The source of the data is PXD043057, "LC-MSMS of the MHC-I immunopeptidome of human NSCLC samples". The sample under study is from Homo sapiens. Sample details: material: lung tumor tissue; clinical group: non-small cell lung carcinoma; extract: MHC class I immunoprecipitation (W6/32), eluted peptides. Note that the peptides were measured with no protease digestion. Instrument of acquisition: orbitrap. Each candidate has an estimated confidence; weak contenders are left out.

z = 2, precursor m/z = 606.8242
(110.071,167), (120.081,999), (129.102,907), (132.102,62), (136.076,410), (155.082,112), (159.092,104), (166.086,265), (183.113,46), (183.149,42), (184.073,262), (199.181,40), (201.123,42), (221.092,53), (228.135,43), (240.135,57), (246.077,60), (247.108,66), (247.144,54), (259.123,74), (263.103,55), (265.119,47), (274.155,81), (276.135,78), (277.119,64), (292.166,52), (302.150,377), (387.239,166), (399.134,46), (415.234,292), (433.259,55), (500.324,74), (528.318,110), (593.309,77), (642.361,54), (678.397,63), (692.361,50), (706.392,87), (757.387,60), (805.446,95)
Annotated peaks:
166.09	y1
292.17	b2
593.31	b5
706.39	b6
263.10	y2-NH3
274.16	b2-H2O
678.40	a6
302.15	internal PGF
415.23	internal PGFL
528.32	internal PGFLL
642.36	internal PGFLLN
120.08	imm. F
136.08	imm. Y
Peptide: KYPGFLLNNF, fairly confident, 90%
Modified residues: none; Formula: C60H85N13O14; Theoretical neutral mass: 1211.6339 Da; Cleavages seen: 4 of 9; Neutral mass: 1211.634 Da; Order not fixed by the main ion series: K1-Y2, P3-F5, L7-N9